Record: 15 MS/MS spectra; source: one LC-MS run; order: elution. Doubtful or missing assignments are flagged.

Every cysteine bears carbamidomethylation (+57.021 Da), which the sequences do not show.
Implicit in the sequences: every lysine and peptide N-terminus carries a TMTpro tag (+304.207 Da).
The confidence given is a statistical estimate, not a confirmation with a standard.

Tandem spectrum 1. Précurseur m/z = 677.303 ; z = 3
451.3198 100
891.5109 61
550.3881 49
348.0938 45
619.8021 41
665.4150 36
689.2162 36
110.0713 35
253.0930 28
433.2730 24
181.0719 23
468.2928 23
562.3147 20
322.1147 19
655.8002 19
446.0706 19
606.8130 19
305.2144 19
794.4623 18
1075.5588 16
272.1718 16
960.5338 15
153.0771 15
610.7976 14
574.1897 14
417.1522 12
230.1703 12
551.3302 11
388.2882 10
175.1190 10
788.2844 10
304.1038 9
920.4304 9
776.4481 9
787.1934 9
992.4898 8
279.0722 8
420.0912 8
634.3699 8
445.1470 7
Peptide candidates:
#1 QENEDSSDATT(ph)PVPR (confidence 75%)
#2 other (confidence 25%)
Identified fragments: y1 = 175.1190, y2 = 272.1718, y4 = 468.2928, b1 = 433.2730, b2 = 562.3147, b5 = 920.4304, y5-98 = 551.3302, whole tag = 305.2144

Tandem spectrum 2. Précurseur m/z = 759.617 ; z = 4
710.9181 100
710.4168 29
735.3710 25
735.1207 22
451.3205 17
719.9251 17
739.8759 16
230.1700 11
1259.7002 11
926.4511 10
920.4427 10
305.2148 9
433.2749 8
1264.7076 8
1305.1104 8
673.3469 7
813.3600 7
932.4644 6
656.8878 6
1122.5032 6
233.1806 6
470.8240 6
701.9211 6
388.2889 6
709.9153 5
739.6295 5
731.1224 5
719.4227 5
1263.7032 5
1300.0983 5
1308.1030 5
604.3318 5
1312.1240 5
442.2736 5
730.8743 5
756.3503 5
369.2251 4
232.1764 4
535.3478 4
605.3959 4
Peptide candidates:
#1 QNGSNDSDRYS(ph)DNEEGKK (confidence 70%)
#2 QNGSNDS(ph)DRYSDNEEGKK (confidence 15%)
#3 other (confidence 15%)
The doubt is over which residue is modified.
Organism: Homo sapiens
Identified fragments under the best match: y1 = 451.3205, y3^2 = 470.8240, y4^2 = 535.3478, y6^2 = 656.8878, b1 = 433.2749, b3 = 604.3318, b6 = 920.4427, b8 = 1122.5032, b12-98^2 = 813.3600, p-98^4 = 735.1207, whole tag = 305.2148, p-98^4 M+1 = 735.3710

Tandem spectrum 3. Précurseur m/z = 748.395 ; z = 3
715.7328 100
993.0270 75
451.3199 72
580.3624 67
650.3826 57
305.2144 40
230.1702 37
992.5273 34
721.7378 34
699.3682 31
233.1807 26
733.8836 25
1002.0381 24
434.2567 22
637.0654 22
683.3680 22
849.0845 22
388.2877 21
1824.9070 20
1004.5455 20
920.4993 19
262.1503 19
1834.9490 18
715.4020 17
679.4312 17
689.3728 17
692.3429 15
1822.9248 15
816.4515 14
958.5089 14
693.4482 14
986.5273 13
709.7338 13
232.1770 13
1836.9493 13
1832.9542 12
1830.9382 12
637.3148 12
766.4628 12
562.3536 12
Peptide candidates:
#1 EEETKGDS(ph)VEK (confidence 65%)
#2 EEET(ph)KGDSVEK (confidence 35%)
The doubt is over which residue is modified.
Organism: Homo sapiens
Identified fragments under the best match: y1 = 451.3199, y2 = 580.3624, y3 = 679.4312, b1 = 434.2567, b3 = 692.3429, b7^2 = 699.3682, y2-18 = 562.3536, y6-98 = 920.4993, b8-98^2 = 733.8836, p-98^3 = 715.7328, whole tag = 305.2144

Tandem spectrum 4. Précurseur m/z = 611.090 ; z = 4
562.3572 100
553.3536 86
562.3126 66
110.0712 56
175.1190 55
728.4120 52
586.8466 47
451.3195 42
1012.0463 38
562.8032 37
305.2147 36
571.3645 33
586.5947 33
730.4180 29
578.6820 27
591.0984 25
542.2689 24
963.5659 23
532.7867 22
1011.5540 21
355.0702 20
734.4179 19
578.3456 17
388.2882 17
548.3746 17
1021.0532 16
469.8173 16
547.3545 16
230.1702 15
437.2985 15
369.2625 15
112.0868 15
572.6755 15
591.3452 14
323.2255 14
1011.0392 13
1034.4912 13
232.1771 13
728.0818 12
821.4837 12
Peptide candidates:
#1 KKGT(ph)YLTDETHR (confidence 65%)
#2 KKGTY(ph)LTDETHR (confidence 20%)
#3 KKGTYLT(ph)DETHR (confidence 5%)
The doubt is over which residue is modified.
Organism: Homo sapiens
Identified fragments under the best match: y1 = 175.1190, y4 = 542.2689, y8 = 1034.4912, b1^2 = 369.2625, p-98^4 = 586.5947, immonium H = 110.0712, immonium R-17 = 112.0868, whole tag = 305.2147, p-98^4 M+1 = 586.8466

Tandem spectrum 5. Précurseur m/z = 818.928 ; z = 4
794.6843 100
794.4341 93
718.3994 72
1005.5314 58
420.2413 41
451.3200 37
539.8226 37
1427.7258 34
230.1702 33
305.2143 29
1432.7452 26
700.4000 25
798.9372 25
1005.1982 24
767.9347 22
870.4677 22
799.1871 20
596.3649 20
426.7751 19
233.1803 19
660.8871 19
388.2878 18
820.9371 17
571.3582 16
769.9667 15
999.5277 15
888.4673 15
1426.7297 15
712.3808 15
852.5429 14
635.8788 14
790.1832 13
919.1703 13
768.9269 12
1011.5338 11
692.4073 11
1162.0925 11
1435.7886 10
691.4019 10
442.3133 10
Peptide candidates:
#1 DKPEIEDVGS(ph)DEEEEKK (confidence 99%)
Elemental formula: C113[13C]28H231N24[15N]8O52P
Residues whose order the peaks leave open: P3-E4, G9-D11
Identified fragments: y1 = 451.3200, y2^2 = 442.3133, y4^2 = 571.3582, y5^2 = 635.8788, y6^2 = 700.4000, b1 = 420.2413, b2 = 852.5429, b2^2 = 426.7751, b4^2 = 539.8226, b5^2 = 596.3649, b6^2 = 660.8871, b7 = 1435.7886, b7^2 = 718.3994, b8^2 = 767.9347, y9-98^2 = 820.9371, y10-98^2 = 870.4677, y15-98^2 = 1162.0925, b11-98^2 = 888.4673, p-98^4 = 794.4341, whole tag = 305.2143, p-98^4 M+1 = 794.6843

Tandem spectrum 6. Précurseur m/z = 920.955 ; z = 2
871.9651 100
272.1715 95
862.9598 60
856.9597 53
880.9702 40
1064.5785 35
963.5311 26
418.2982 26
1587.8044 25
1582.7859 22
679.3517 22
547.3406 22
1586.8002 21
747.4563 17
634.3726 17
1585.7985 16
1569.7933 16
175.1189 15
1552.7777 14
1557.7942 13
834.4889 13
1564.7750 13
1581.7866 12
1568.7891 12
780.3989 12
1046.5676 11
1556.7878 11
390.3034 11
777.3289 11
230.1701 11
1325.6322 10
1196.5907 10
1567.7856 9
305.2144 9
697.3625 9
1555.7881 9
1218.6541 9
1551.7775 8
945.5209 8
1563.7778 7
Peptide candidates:
#1 LESLSETPGPSS(ph)PR (confidence 90%)
#2 LESLSETPGPS(ph)SPR (confidence 10%)
The doubt is over which residue is modified.
Elemental formula: C69[13C]7H127N18[15N]2O30P
Organism: Homo sapiens
Residues whose order the peaks leave open: P8-G9, P10-S12
Identified fragments under the best match: y1 = 175.1189, y2 = 272.1715, y7 = 777.3289, b1 = 418.2982, b2 = 547.3406, b3 = 634.3726, b4 = 747.4563, b5 = 834.4889, b6 = 963.5311, b7 = 1064.5785, b9 = 1218.6541, y7-98 = 679.3517, y8-98 = 780.3989, y12-98 = 1196.5907, y13-98 = 1325.6322, b6-18 = 945.5209, b7-18 = 1046.5676, a1 = 390.3034, p-98^2 = 871.9651, whole tag = 305.2144

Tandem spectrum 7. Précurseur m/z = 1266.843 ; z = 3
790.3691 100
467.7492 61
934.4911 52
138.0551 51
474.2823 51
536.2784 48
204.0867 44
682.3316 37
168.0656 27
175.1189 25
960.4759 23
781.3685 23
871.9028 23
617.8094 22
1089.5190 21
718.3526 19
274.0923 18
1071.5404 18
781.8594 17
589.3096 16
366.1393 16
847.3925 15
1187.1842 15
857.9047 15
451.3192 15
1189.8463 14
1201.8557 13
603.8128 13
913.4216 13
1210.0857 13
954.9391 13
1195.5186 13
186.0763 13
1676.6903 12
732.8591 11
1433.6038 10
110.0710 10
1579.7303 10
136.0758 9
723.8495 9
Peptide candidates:
#1 RTEQDHYETDYT(ph)TGGES(ph)CDELEEDWIR (confidence 90%)
#2 RTEQDHYETDYTT(ph)GGES(ph)CDELEEDWIR (confidence 10%)
The doubt is over which residue is modified.
Elemental formula: C146[13C]7H227N39[15N]2O66P2S
Organism: Homo sapiens
Residues whose order the peaks leave open: R1-D5, T12-D19, W25-I26
Identified fragments under the best match: y1 = 175.1189, y3 = 474.2823, y4 = 589.3096, y5 = 718.3526, y6 = 847.3925, y7 = 960.4759, y8 = 1089.5190, b5 = 934.4911, b5^2 = 467.7492, b6 = 1071.5404, b6^2 = 536.2784, b7^2 = 617.8094, b8^2 = 682.3316, b9^2 = 732.8591, b10 = 1579.7303, b10^2 = 790.3691, b11^2 = 871.9028, y11-98 = 1433.6038, y14-98 = 1676.6903, b9-18^2 = 723.8495, b10-18^2 = 781.3685, b10-17^2 = 781.8594, b12-98^2 = 913.4216, immonium H = 110.0710, immonium Y = 136.0758

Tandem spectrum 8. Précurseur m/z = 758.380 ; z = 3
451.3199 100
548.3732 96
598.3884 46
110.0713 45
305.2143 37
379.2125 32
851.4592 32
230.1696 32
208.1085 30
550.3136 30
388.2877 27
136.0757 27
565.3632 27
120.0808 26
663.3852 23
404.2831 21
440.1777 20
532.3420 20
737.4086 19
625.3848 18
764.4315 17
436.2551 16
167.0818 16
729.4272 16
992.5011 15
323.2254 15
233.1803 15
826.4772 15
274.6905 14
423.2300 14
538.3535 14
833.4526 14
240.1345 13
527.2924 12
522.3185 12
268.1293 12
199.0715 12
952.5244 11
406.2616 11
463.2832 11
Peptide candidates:
#1 VQMTSPSSTGS(ph)PMFK (confidence 85%)
#2 VQMTSPSS(ph)TGSPMFK (confidence 5%)
The doubt is over which residue is modified.
Elemental formula: C83[13C]14H160N19[15N]4O32PS2
Organism: Homo sapiens
Residues whose order the peaks leave open: P6-S11
Identified fragments under the best match: y1 = 451.3199, y2 = 598.3884, y3 = 729.4272, y4 = 826.4772, b1 = 404.2831, b2 = 532.3420, b3 = 663.3852, b4 = 764.4315, b5 = 851.4592, y6-98 = 952.5244, y7-98^2 = 527.2924, b5-18 = 833.4526, immonium F = 120.0808, whole tag = 305.2143

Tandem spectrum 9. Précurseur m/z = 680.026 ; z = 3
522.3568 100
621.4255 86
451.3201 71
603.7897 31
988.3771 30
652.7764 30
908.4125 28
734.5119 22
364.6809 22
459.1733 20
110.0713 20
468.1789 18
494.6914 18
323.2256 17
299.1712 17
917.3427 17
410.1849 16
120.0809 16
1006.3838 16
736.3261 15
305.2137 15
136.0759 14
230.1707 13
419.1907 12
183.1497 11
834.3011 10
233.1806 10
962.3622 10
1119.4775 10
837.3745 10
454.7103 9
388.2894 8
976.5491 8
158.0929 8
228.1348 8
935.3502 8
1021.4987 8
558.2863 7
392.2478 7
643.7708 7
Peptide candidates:
#1 SCS(ph)DTALNAIVAK (confidence 95%)
Elemental formula: C71[13C]14H147N18[15N]4O30PS
Organism: Homo sapiens
Residues whose order the peaks leave open: C2-D4, N8-A9
Identified fragments: y1 = 451.3201, y2 = 522.3568, y3 = 621.4255, y4 = 734.5119, b1 = 392.2478, b4 = 834.3011, b5 = 935.3502, b6 = 1006.3838, b7 = 1119.4775, b4-98 = 736.3261, b5-98 = 837.3745, b5-18 = 917.3427, b6-98 = 908.4125, b6-18 = 988.3771, b7-98 = 1021.4987, internal-LN = 228.1348, internal-ALN = 299.1712, whole tag = 305.2137

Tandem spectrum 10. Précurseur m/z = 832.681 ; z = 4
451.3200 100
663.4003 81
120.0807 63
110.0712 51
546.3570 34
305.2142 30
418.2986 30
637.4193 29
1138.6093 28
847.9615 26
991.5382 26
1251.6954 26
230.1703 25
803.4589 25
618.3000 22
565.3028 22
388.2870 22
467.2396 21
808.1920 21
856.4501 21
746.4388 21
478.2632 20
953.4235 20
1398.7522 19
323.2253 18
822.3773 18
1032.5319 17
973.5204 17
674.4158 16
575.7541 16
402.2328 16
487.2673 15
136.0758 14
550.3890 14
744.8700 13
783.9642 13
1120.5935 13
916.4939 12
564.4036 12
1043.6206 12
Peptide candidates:
#1 LQQESTFLFHGNKTEDT(ph)PDK (confidence 98%)
Elemental formula: C126[13C]21H231N30[15N]6O48P
Organism: Homo sapiens
Residues whose order the peaks leave open: S5-T6, H10-T17, P18-D19
Identified fragments: y1 = 451.3200, y3 = 663.4003, b1 = 418.2986, b2 = 546.3570, b3 = 674.4158, b4 = 803.4589, b6 = 991.5382, b7 = 1138.6093, b8 = 1251.6954, b9 = 1398.7522, y4-98 = 746.4388, y10-98^2 = 847.9615, y11-98^2 = 916.4939, b6-18 = 973.5204, b7-18 = 1120.5935, p-98^4 = 808.1920, immonium H = 110.0712, immonium F = 120.0807, whole tag = 305.2142

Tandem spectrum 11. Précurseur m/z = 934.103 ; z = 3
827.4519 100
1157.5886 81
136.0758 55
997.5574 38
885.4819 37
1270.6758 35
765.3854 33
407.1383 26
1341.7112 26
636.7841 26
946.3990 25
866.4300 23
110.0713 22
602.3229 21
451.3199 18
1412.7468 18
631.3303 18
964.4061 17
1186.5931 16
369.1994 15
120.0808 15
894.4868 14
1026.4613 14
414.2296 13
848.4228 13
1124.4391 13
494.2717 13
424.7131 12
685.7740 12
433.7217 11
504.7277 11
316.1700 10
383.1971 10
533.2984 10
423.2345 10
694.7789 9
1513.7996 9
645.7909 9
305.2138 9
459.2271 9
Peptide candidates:
#1 NNS(ph)YTCYTAAICGLPVHATFR (confidence 99%)
Elemental formula: C113[13C]7H184N31[15N]2O38PS2
Organism: Homo sapiens
Residues whose order the peaks leave open: N1-N2, S3-T5, G13-L14, P15-V16, T19-R21
Identified fragments: y3 = 423.2345, y4 = 494.2717, y5 = 631.3303, y5^2 = 316.1700, y7 = 827.4519, y7^2 = 414.2296, y9 = 997.5574, y10 = 1157.5886, y11 = 1270.6758, y12 = 1341.7112, y13 = 1412.7468, y14 = 1513.7996, b2 = 533.2984, b5 = 964.4061, b6 = 1124.4391, b3-98 = 602.3229, b4-98 = 765.3854, b5-98 = 866.4300, b5-18 = 946.3990, b6-98 = 1026.4613, immonium H = 110.0713, immonium F = 120.0808, immonium Y = 136.0758, whole tag = 305.2138

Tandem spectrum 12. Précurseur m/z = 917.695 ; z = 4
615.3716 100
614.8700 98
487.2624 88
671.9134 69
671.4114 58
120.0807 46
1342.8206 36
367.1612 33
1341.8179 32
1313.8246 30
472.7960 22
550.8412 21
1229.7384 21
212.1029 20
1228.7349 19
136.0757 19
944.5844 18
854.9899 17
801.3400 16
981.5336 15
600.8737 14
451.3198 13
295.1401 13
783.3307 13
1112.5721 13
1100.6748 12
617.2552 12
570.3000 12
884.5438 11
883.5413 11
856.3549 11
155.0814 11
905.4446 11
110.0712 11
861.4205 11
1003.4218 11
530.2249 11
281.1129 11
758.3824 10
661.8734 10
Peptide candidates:
#1 RVVLGDGVQLPPGDYSTT(ph)PGGTLFSTT(ph)PGGTR (confidence 30%)
#2 RVVLGDGVQLPPGDYS(ph)TTPGGTLFSTT(ph)PGGTR (confidence 20%)
#3 RVVLGDGVQLPPGDY(ph)STTPGGTLFSTT(ph)PGGTR (confidence 10%)
#4 RVVLGDGVQLPPGDYST(ph)TPGGTLFSTT(ph)PGGTR (confidence 10%)
#5 other (confidence 30%)
The doubt is over which residue is modified.
Identified fragments under the best match: y5 = 487.2624, y8 = 856.3549, y9 = 1003.4218, b6 = 944.5844, b6^2 = 472.7960, b8 = 1100.6748, b8^2 = 550.8412, b9 = 1228.7349, b9^2 = 614.8700, b10 = 1341.8179, b10^2 = 671.4114, y6-98 = 570.3000, y8-98 = 758.3824, y9-98 = 905.4446, a10 = 1313.8246, internal-PG = 155.0814, internal-PGG = 212.1029, internal-PPGD = 367.1612, internal-PPGDY = 530.2249, internal-PPGDYS = 617.2552, immonium F = 120.0807, immonium Y = 136.0757, b9^2 M+1 = 615.3716, b10^2 M+1 = 671.9134, b9 M+1 = 1229.7384, b10 M+1 = 1342.8206

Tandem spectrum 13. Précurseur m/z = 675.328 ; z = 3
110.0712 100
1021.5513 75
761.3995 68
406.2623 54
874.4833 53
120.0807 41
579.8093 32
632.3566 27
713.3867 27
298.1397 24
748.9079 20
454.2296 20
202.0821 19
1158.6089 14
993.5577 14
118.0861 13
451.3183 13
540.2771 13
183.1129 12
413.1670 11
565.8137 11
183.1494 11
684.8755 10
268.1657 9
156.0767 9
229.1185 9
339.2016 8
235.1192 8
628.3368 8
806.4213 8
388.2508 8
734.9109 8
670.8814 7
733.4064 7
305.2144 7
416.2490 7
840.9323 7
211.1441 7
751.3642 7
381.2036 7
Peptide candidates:
#1 TPEELFHPLGADS(ph)QV (confidence 99%)
Elemental formula: C81[13C]7H136N19[15N]2O31P
Organism: Homo sapiens
Residues whose order the peaks leave open: P2-E3, S13-Q14
Identified fragments: y1 = 118.0861, b1 = 406.2623, b3 = 632.3566, b4 = 761.3995, b5 = 874.4833, b6 = 1021.5513, b7 = 1158.6089, b7^2 = 579.8093, b8^2 = 628.3368, b9^2 = 684.8755, b10^2 = 713.3867, b11^2 = 748.9079, b12^2 = 806.4213, y2-17 = 229.1185, b13-98^2 = 840.9323, a4 = 733.4064, a6 = 993.5577, internal-PL-28 = 183.1494, internal-PL = 211.1441, internal-HP = 235.1192, internal-PLG = 268.1657, internal-PLGA = 339.2016, internal-PLGAD = 454.2296, immonium H = 110.0712, immonium F = 120.0807, whole tag = 305.2144

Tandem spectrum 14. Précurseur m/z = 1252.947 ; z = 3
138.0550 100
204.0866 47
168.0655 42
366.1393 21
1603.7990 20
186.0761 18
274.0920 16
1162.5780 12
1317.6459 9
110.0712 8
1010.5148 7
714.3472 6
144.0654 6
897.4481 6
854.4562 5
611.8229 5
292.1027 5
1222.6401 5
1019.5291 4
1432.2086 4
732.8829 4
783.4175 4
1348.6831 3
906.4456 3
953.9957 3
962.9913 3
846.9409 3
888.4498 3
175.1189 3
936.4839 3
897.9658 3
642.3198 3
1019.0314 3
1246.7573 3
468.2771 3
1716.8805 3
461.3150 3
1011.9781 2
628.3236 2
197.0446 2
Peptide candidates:
#1 YSVEASS(ph)PGHGSPLSSLLPSASVPESMTISELR (confidence 40%)
#2 YSVEASSPGHGS(ph)PLSSLLPSASVPESMTISELR (confidence 25%)
#3 YSVEAS(ph)SPGHGSPLSSLLPSASVPESMTISELR (confidence 10%)
#4 YSVEASSPGHGSPLS(ph)SLLPSASVPESMTISELR (confidence 5%)
#5 other (confidence 20%)
The doubt is over which residue is modified.
Organism: Homo sapiens
Identified fragments under the best match: y1 = 175.1189, y8 = 936.4839, y10 = 1162.5780, y12 = 1348.6831, y15 = 1603.7990, y16 = 1716.8805, b1 = 468.2771, b4 = 783.4175, b5 = 854.4562, b7-98 = 1010.5148, b17-18^2 = 1011.9781, immonium H = 110.0712

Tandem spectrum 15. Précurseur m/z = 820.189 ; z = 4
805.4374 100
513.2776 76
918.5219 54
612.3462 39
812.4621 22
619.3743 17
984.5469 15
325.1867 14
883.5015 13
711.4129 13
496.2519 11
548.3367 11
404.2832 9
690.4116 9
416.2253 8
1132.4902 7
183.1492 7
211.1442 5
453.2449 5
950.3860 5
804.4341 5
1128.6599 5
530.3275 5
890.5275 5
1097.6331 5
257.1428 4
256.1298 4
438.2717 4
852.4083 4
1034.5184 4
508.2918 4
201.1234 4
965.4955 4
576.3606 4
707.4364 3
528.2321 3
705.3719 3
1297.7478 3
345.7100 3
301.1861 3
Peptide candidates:
#1 VGSAADIPINIS(ph)ETDLSLLTATVVPPSGR (confidence 60%)
#2 VGSAADIPINISET(ph)DLSLLTATVVPPSGR (confidence 30%)
#3 VGSAADIPINISETDLS(ph)LLTATVVPPSGR (confidence 5%)
The doubt is over which residue is modified.
Organism: Homo sapiens
Identified fragments under the best match: y4 = 416.2253, y5 = 513.2776, y5^2 = 257.1428, y6 = 612.3462, y7 = 711.4129, y8 = 812.4621, y9 = 883.5015, y10 = 984.5469, y11 = 1097.6331, y13 = 1297.7478, b1 = 404.2832, b3 = 548.3367, b4 = 619.3743, b5 = 690.4116, b6 = 805.4374, b7 = 918.5219, b9 = 1128.6599, y5-17 = 496.2519, b3-18 = 530.3275, a7 = 890.5275, internal-IP-28 = 183.1492, internal-LS = 201.1234, internal-IP = 211.1442, internal-PIN = 325.1867, internal-IPIN = 438.2717

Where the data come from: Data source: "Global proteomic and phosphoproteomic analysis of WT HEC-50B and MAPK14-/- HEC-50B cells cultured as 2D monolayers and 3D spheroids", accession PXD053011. The biological source of the sample is Homo sapiens. Recorded for this sample: strain: HEC-50B; material: cells; time: 12 days culture; extract: phosphopeptides (Fe-NTA enrichment); mixed conditions: wild type and MAPK14 knockout, 2D monolayer and 3D spheroid; fraction: 1. Protease used: trypsin. The fragmentation method was HCD, and the measurements were made on Orbitrap Exploris 480.